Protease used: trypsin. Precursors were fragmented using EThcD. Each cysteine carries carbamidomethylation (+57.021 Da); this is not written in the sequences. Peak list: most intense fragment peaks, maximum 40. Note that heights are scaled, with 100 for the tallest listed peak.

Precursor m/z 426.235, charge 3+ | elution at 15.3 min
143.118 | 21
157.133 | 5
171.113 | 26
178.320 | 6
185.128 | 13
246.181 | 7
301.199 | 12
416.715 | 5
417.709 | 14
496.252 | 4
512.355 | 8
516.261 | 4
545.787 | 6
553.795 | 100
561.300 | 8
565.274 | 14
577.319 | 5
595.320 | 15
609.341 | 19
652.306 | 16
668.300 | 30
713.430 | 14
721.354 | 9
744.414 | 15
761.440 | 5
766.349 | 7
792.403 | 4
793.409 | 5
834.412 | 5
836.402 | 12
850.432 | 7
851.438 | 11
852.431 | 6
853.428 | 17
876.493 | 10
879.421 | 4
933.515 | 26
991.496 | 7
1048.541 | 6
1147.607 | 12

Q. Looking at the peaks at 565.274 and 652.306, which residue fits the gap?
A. The spacing of 87.032 matches serine (S), whose residue mass is 87.032.

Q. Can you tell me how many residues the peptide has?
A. The peptide is 12 residues long.

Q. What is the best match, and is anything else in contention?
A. AVVKPNSYGDVK
Assignment confidence: 99%

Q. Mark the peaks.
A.
- 143.118: a2
- 171.113: b2
- 246.181: y2
- 496.252: z9^2
- 512.355: c5
- 516.261: b10^2
- 545.787: z10^2
- 553.795: y10^2
- 565.274: z5
- 595.320: z11^2
- 652.306: z6
- 713.430: c7
- 766.349: z7
- 876.493: c8
- 879.421: y8
- 933.515: c9
- 991.496: z9
- 1048.541: c10
- 1147.607: c11

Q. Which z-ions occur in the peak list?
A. z5, z6, z7, z9, z10 and z11.

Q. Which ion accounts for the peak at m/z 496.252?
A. m/z 496.252 is assigned as z9^2, that is, the last 9 residues (KPNSYGDVK), charge 2+.

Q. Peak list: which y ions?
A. y2, y8 and y10.

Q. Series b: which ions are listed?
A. b2 and b10.